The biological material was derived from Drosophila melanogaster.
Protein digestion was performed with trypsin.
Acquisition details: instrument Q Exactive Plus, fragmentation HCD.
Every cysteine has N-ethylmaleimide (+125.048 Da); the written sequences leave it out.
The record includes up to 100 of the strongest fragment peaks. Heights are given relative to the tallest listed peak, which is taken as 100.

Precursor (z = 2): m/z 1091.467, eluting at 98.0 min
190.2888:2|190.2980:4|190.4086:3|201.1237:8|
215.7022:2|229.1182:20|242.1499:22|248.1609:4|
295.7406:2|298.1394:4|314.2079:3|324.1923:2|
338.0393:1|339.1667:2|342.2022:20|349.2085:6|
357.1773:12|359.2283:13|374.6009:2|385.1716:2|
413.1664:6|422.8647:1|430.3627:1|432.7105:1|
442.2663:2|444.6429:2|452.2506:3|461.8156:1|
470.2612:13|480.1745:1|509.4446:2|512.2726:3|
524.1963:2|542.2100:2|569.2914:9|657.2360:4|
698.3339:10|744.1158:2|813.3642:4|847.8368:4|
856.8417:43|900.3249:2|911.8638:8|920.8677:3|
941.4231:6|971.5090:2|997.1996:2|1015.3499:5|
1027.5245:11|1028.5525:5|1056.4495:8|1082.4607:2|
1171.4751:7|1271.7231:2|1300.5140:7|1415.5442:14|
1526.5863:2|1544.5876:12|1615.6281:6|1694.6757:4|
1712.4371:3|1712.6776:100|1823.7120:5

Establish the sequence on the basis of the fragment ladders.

The neutral mass calculated from the precursor m/z 1091.467 and charge 2+ is 2180.919 Da.

Here is the y series, read from the C-terminus and starting from water plus a proton (19.018):
y2 248.1609: +229.1431 = a gap that could be K + T
y3 349.2085: +101.0476 = T
y4 512.2726: +163.0641 = Y
y5 569.2914: +57.0188 = G
y6 698.3339: +129.0425 = E
y7 813.3642: +115.0303 = D
y8 941.4231: +128.0589 = Q
y9 1056.4495: +115.0264 = D
y10 1171.4751: +115.0256 = D
y11 1300.5140: +129.0389 = E
y12 1415.5442: +115.0302 = D
y13 1544.5876: +129.0434 = E
y14 1615.6281: +71.0405 = A
y15 1712.6776: +97.0495 = P
Whole peptide (MH+) minus the last y ion: 469.25 = residues left unassigned

b ions in order from the N-terminus, measured from a proton (1.007):
b2 229.1182: +228.1109 = a gap that could be D + L/I, or E + V, or M + P
b3 342.2022: +113.0840 = L/I
b4 470.2612: +128.0590 = Q

Result: [228.1109 Da]LQPAEDEDDQDEGYT[229.1431 Da], incomplete where a mass is shown. Any L could be I.

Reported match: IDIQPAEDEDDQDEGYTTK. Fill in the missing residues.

- ID: calculated 228.111, observed 228.1109
- TK: calculated 229.143, observed 229.1431
Calculated mass 2180.923 Da; observed 2180.919 Da.

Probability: 0.99
Labelled peaks: 201.1237 a2, 229.1182 b2, 242.1499 int(IQ), 248.1609 y2, 298.1394 int(PAE), 314.2079 a3, 324.1923 b3-H2O, 342.2022 b3, 349.2085 y3, 357.1773 int(DIQ), 413.1664 int(PAED), 442.2663 a4, 452.2506 b4-H2O, 470.2612 b4, 512.2726 y4, 542.2100 int(PAEDE), 569.2914 y5, 657.2360 int(PAEDED), 698.3339 y6, 813.3642 y7, 847.8368 y15-H2O 2+, 856.8417 y15 2+, 911.8638 y16-H2O 2+, 920.8677 y16 2+, 941.4231 y8, 1056.4495 y9, 1082.4607 precursor-H2O 2+, 1171.4751 y10, 1300.5140 y11, 1415.5442 y12, 1526.5863 y13-H2O, 1544.5876 y13, 1615.6281 y14, 1694.6757 y15-H2O, 1712.6776 y15, 1823.7120 y16-NH3